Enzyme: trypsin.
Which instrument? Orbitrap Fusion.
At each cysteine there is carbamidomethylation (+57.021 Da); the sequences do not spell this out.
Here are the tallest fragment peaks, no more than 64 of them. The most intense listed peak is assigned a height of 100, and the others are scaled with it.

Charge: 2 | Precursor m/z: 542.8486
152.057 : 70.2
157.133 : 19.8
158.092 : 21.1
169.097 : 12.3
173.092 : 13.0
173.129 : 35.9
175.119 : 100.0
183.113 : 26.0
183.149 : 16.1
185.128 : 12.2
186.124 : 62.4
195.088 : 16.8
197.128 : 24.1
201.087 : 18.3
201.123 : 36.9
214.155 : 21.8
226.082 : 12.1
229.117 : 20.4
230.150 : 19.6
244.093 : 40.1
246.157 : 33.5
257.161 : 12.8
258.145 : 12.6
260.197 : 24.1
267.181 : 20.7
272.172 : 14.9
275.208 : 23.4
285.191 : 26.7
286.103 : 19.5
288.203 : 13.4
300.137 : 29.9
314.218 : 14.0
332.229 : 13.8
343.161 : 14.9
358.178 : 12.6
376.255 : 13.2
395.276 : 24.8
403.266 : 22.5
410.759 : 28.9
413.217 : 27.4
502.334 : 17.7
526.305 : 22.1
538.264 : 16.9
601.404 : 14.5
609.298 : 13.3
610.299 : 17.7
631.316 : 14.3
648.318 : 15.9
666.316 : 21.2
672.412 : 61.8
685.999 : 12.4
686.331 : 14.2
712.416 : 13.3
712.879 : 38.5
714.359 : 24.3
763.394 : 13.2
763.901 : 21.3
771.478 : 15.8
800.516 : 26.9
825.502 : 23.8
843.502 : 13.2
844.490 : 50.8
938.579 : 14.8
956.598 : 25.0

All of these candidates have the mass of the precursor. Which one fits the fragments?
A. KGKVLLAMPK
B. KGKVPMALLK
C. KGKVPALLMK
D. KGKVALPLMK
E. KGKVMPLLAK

KGKVPMALLK, choice B.

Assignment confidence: 0.99
Peak annotations: 169.097 [b2-NH3], 186.124 [b2], 260.197 [y2], 314.218 [b3], 395.276 [b4-H2O], 672.412 [y6], 712.416 [b7], 771.478 [y7], 825.502 [b8], 938.579 [b9], 956.598 [y9]